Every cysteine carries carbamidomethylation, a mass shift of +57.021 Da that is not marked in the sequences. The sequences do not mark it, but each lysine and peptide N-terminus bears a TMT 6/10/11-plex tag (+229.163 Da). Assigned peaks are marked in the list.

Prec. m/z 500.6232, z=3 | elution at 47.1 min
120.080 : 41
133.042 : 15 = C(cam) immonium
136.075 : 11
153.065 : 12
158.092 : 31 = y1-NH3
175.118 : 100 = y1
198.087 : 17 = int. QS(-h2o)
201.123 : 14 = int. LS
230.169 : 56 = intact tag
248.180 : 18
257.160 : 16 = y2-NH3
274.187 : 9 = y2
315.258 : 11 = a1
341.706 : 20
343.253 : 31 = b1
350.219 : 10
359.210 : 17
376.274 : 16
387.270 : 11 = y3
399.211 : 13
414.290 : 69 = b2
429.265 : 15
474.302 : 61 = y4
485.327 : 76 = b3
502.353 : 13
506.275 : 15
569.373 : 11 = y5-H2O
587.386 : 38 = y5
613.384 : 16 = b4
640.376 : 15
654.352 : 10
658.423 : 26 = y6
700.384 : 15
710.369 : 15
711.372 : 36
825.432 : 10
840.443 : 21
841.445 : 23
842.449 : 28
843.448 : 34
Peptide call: LAAQS(-h2o)CALSLVR
Certainty: 0.90
Modifications: dehydration on S5
Backbone bonds with an ion: 10 of 11
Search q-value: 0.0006
Source protein: ATP-dependent RNA helicase A (DHX9, Q08211)
Protein's organism: Homo sapiens

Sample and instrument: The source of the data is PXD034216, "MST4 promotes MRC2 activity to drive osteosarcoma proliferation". Sample source (organism): Homo sapiens. The sample: strain: SaOS-2; material: osteosarcoma cells; tmt mix: MST4 overexpression and empty vector control, three replicates each. enzyme=trypsin. Acquisition details: instrument Orbitrap Fusion, fragmentation HCD.